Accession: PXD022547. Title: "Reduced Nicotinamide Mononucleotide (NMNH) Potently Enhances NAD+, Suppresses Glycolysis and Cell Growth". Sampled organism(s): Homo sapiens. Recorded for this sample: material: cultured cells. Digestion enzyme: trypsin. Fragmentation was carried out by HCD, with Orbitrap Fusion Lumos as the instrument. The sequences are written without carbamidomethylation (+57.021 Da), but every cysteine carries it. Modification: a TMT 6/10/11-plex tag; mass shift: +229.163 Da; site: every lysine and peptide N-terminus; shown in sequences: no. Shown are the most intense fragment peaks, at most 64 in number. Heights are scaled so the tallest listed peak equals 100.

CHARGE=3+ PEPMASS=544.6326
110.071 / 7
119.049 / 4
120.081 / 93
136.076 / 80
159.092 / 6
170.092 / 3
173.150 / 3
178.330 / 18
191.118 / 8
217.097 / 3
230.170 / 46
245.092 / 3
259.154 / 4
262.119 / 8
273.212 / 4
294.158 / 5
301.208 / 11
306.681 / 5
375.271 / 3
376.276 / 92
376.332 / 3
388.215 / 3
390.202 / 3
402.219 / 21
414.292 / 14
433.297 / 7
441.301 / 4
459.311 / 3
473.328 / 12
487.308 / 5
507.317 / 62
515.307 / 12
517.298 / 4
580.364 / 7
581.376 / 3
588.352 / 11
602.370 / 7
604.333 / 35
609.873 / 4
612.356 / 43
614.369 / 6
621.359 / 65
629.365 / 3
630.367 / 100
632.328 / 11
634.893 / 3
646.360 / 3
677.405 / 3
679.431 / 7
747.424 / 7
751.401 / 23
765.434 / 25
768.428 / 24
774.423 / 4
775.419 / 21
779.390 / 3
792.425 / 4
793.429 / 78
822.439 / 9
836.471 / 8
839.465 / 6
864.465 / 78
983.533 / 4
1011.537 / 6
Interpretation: ALESYAFNMK
Match confidence: confident, 99%
Close rivals: none close
Chemical formula: C69[13C]8H120N14[15N]2O20S | Calculated monoisotopic mass: 1630.8795 Da | Matched intensity: 80% | Bond coverage: 8 of 9 | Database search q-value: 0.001 | Cleavage: one end was not made by the enzyme | Order taken from the database: E3-S4
Peaks accounted for:
mz,ion
630.367,b4+
120.081,imm F
376.276,y1+
136.076,imm Y
864.465,b6+
793.429,b5+
621.359,y3+
507.317,y2+
230.170,tag ion
612.356,b4-H2O+
604.333,y3-NH3+
765.434,a5+
768.428,y4+
751.401,y4-NH3+
775.419,b5-H2O+
414.292,b2+
301.208,b1+
822.439,y5-NH3+
262.119,internal FN
836.471,a6+
602.370,a4+
1011.537,b7+
839.465,y5+
273.212,a1+